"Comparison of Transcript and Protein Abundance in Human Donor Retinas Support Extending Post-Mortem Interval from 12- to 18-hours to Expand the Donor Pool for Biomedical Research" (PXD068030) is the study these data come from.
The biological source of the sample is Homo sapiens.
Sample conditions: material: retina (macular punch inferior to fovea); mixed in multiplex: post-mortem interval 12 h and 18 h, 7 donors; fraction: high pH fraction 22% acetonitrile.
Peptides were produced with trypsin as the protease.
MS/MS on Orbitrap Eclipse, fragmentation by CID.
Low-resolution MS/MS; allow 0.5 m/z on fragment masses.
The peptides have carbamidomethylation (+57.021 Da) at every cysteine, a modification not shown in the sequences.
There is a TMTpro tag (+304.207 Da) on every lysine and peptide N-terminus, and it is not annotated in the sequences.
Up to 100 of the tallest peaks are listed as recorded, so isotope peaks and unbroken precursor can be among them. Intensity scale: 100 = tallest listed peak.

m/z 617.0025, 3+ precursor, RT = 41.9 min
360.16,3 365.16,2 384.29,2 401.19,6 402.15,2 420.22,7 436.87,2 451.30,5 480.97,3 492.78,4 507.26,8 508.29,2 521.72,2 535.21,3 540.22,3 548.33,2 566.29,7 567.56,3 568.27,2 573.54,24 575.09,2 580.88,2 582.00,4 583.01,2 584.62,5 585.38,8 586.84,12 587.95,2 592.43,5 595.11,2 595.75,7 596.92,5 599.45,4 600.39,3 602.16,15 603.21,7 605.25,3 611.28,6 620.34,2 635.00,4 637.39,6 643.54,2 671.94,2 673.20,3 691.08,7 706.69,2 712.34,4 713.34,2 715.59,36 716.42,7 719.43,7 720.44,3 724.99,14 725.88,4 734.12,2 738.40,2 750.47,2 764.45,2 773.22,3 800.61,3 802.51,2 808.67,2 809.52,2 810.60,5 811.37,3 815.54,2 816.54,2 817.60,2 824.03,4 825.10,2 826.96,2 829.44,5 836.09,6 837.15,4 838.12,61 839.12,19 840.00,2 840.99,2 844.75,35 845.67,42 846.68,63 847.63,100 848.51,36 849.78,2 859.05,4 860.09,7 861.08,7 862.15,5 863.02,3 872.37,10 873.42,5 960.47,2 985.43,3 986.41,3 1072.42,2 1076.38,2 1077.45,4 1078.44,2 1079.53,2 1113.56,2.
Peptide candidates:
  DSIVQLCTARPER - 99%
Elemental formula: C71[13C]7H134N22[15N]2O25S
Calculated mass: 1847.9848 Da
Precursor mass error: +0.5 ppm
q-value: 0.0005
Species: Homo sapiens
Stretches of unproven order: I3-V4, C7-R10, P11-E12
Ions assigned: 401.19 -> y3; 715.59 -> y12++; 420.22 -> b1; 507.26 -> b2; 719.43 -> b4; 847.63 -> b5; 960.47 -> b6; 724.99 -> b10++; 838.12 -> b12++; 872.37 -> y7-NH3; 402.15 -> y3 iso1; 508.29 -> b2 iso1; 720.44 -> b4 iso1; 848.51 -> b5 iso1; 873.42 -> y7-NH3 iso1